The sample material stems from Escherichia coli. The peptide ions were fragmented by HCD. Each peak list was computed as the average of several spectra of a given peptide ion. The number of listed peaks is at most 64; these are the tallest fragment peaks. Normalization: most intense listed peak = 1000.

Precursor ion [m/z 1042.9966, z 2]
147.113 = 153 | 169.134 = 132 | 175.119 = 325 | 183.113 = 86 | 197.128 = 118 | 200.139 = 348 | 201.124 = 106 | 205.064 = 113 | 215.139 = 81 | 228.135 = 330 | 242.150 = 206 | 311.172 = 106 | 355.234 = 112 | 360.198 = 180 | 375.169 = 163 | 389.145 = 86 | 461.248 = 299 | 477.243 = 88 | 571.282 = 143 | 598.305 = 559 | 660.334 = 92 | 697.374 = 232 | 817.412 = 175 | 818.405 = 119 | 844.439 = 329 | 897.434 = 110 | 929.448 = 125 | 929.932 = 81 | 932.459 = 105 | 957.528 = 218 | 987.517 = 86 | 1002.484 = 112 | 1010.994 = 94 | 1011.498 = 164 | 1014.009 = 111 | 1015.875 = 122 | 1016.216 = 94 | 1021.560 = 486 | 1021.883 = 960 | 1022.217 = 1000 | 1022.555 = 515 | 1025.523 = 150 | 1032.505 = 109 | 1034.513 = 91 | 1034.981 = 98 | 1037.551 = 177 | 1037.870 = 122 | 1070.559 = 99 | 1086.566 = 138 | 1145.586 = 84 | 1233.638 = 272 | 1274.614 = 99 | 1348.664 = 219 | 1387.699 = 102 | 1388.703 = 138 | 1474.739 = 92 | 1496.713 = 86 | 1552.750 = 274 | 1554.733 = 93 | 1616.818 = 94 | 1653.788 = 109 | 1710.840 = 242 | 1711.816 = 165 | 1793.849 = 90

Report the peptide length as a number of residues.
Residue count: 19.

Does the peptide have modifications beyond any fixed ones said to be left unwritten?
Yep: oxidation on M3.

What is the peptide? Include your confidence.
  NIM[Oxidation]GTGFDFELFVHTGAGR, probability 99%

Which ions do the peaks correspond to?
175.119 → y1
200.139 → a2
228.135 → b2
311.172 → b3-CH4SO
360.198 → y4
375.169 → b3
461.248 → y5
598.305 → y6
697.374 → y7
818.405 → y15-H2O++
844.439 → y8
957.528 → y9
1010.994 → precursor-CH4SO++
1011.498 → precursor-CH4SO++ isotope
1086.566 → y10
1233.638 → y11
1348.664 → y12
1552.750 → y14
1653.788 → y15
1710.840 → y16
1711.816 → y16 isotope
1793.849 → y17-CH4SO

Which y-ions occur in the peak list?
y1, y4, y5, y6, y7, y8, y9, y10, y11, y12, y14, y15 and y16.

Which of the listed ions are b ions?
b2 and b3.

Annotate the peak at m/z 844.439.
m/z 844.439 is identified as y8, representing the last 8 residues (FVHTGAGR), charge 1+.